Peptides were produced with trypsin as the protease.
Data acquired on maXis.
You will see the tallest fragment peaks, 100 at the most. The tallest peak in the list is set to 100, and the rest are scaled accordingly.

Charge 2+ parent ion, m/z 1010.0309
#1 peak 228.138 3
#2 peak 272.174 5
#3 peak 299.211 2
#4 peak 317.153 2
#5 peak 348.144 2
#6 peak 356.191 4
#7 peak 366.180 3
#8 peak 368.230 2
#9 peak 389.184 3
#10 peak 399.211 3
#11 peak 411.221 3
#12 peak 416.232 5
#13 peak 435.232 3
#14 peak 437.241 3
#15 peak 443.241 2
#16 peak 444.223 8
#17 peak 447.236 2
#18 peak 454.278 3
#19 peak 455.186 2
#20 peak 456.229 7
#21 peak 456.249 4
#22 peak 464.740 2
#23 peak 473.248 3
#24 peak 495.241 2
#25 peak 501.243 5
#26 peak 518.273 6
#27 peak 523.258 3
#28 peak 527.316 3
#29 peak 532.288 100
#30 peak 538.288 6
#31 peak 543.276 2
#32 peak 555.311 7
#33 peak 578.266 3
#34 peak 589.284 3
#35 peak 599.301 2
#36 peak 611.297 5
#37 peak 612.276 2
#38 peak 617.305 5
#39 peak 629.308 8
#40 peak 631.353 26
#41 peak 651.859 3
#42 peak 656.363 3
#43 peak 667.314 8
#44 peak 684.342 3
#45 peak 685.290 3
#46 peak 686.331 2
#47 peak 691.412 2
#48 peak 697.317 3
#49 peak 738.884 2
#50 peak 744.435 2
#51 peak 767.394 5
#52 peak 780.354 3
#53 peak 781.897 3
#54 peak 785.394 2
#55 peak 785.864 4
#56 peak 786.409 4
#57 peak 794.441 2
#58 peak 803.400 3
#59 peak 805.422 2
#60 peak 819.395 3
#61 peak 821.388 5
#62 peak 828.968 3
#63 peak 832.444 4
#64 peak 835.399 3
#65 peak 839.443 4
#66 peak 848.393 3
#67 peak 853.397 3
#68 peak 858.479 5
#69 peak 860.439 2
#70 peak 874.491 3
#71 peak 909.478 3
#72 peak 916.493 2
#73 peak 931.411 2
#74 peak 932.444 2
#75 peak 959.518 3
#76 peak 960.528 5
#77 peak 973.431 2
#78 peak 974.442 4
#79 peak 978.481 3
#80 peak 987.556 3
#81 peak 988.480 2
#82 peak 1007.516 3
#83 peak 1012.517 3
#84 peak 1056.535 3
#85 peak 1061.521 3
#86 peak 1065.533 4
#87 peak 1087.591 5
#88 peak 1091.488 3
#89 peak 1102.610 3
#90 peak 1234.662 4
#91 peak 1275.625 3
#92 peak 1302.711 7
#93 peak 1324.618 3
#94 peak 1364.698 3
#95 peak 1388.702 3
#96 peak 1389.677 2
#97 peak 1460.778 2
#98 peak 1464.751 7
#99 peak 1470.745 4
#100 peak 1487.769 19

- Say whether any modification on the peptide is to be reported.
  No, there is none to report.

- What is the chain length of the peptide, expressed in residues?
  Its length is 17 residues.

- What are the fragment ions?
  y2 (272.17), y3 (435.23), y4 (532.29), y5 (631.35), y6 (744.44), y7 (858.48), y8 (959.52), y9 (1087.59), y10 (1234.66), y12 (1464.75), b2 (228.14), b5 (555.31), b6 (656.36), b7 (785.39), b11 (1275.63), b12 (1388.70), b13 (1487.77), b5-17 (538.29), b7-18 (767.39), b13-17 (1470.75), a3 (299.21), a5 (527.32)

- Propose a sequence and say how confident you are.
  INVDITEFQTNLVPYPR
Confidence: 0.99
Other possibilities: none